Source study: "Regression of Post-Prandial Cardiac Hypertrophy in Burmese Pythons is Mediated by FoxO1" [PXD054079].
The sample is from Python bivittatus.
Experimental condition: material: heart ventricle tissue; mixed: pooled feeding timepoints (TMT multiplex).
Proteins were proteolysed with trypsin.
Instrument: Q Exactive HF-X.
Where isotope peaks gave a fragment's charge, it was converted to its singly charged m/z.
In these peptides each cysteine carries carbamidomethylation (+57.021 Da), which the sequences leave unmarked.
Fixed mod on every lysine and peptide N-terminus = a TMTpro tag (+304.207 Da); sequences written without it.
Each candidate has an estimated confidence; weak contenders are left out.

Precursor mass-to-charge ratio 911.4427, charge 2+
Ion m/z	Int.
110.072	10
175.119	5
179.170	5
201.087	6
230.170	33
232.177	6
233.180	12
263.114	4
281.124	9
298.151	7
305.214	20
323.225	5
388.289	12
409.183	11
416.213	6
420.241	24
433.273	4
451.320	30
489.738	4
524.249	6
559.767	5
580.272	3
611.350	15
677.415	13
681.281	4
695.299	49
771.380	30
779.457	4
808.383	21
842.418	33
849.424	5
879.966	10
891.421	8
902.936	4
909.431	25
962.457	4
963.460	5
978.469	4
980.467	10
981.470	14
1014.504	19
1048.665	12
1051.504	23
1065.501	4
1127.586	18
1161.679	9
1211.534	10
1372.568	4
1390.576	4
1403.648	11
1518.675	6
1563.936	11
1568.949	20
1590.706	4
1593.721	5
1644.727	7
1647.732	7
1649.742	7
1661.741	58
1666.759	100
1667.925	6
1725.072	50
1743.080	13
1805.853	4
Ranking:
#1 DCDLTAACCK	99%
PTMs: only the fixed ones
Formula: C61[13C]14H126N16[15N]4O25S3
Precursor error: -0.4 ppm
Backbone bonds with an ion: 9 of 9
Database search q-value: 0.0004
Protein match: Ribonuclease inhibitor (LOC103051859, A0A9F2RBE4)
Residues: 359-368
Protein's organism: Python bivittatus
Peak identities:
695.299  b3
842.418  y4
771.380  y3
451.320  y1
909.431  b5
420.241  b1
1051.504  b7
808.383  b4
305.214  intact tag
1014.504  y6
1127.586  y7
611.350  y2
980.467  b6
1211.534  b8
891.421  b5-H2O
963.460  b6-H2O isotope
902.936  precursor-NH3²⁺
962.457  b6-H2O
580.272  b2